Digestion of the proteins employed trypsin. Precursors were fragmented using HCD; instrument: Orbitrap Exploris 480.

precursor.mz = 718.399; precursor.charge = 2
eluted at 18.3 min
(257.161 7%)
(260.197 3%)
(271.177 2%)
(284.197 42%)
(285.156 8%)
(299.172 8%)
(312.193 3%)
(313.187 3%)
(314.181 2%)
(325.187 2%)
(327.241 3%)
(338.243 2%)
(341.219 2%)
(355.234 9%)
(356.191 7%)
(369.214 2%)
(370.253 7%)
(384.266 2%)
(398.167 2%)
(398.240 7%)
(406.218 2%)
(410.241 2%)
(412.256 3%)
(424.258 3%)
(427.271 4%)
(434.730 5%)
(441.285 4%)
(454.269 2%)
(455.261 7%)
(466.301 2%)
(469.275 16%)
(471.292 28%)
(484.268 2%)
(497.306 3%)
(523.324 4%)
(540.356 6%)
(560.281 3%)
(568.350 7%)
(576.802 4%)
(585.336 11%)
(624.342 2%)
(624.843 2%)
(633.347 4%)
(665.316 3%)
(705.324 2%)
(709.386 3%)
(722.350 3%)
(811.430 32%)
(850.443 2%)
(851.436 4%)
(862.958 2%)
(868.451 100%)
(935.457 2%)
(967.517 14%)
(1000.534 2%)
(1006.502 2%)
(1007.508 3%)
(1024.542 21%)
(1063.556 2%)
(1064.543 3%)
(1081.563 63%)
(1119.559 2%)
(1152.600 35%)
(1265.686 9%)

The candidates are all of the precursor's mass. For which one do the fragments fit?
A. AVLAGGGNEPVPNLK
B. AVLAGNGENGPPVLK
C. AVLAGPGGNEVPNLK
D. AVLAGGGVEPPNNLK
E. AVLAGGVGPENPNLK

E - AVLAGGVGPENPNLK. How many b and y ions match? 14 for A, 10 for B, 11 for C, 16 for D and 20 for E.

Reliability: high, 99%
Peak identities: {"y2": 260.197, "b3": 284.197, "int(AGGV)": 285.156, "int(LAGG)": 299.172, "int(PNL)": 325.187, "a4": 327.241, "int(VLAG)": 341.219, "b4": 355.234, "int(GPEN)": 398.167, "y7++": 406.218, "b5": 412.256, "y8++": 434.730, "a6": 441.285, "y4-NH3": 454.269, "b6": 469.275, "y4": 471.292, "y9++": 484.268, "b7": 568.350, "y12++": 576.802, "y5": 585.336, "y13-H2O++": 624.342, "y13-H2O++ 13C": 624.843, "y13++": 633.347, "parent-H2O++": 709.386, "y7": 811.430, "y8-H2O": 850.443, "y8": 868.451, "y9": 967.517, "y10-NH3": 1007.508, "y10": 1024.542, "y11-H2O": 1063.556, "y11-NH3": 1064.543, "y11": 1081.563, "y12": 1152.600, "y13": 1265.686}